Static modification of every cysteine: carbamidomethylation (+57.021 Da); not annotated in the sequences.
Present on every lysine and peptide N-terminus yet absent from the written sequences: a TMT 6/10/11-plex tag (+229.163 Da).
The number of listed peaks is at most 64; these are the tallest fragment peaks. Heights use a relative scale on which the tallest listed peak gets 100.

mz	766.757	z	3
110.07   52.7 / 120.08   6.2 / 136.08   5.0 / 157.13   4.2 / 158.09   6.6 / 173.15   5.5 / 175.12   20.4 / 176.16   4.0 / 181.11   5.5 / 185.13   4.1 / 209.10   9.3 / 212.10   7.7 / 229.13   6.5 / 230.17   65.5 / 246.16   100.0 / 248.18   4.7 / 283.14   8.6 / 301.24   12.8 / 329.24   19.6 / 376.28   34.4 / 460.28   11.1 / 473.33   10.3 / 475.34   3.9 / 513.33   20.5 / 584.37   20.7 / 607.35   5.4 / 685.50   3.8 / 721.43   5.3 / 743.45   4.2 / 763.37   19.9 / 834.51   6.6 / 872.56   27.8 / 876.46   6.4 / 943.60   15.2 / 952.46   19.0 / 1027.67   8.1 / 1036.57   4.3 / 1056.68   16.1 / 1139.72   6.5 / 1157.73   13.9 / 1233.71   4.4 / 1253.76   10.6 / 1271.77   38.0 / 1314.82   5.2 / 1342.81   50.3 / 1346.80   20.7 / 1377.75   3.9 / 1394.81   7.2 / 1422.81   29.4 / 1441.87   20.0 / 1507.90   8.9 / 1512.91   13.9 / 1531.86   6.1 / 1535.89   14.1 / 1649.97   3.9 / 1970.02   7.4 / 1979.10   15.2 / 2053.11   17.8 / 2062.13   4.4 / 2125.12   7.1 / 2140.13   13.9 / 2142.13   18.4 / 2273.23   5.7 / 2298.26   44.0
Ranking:
* VMFTEDLKLPASFDAR 99%
Modified residues: only the fixed ones | Formula: C99[13C]8H170N22[15N]2O29S | Calculated mass: 2297.2495 Da | Intensity explained: 46% | Bonds covered: 9 of 15 | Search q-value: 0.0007 | Source protein: Cathepsin B (CTSB, P07858) | Residues: 72-87 | Protein's organism: Homo sapiens | Observed mass: 2297.249 Da | Residues the ladder does not order: T4-D6, P10-D14
Peak labels: 246.16 (y2), 230.17 (cleaved tag), 2298.26 (prec), 1422.81 (b8), 1346.80 (y10), 175.12 (y1), 763.37 (y7), 329.24 (b1), 952.46 (b6), 2053.11 (b14), 1535.89 (b9), 301.24 (a1), 460.28 (b2), 1507.90 (a9), 1970.02 (y15), 1394.81 (a8), 158.09 (y1-17), 229.13 (y2-17), 876.46 (y8), 120.08 (immonium F), 607.35 (b3), 1233.71 (y9)

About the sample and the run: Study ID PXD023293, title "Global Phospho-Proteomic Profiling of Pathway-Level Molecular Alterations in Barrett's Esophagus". The biological source of the sample is Homo sapiens. Sample conditions: material: esophageal biopsy; multiplexed: Barrett's esophagus, paired adjacent normal and non-Barrett's control biopsies. Protease used: trypsin. Which instrument? Q Exactive HF-X. The peak lists were processed by MaxQuant, which moves fragments of known charge to their 1+ m/z.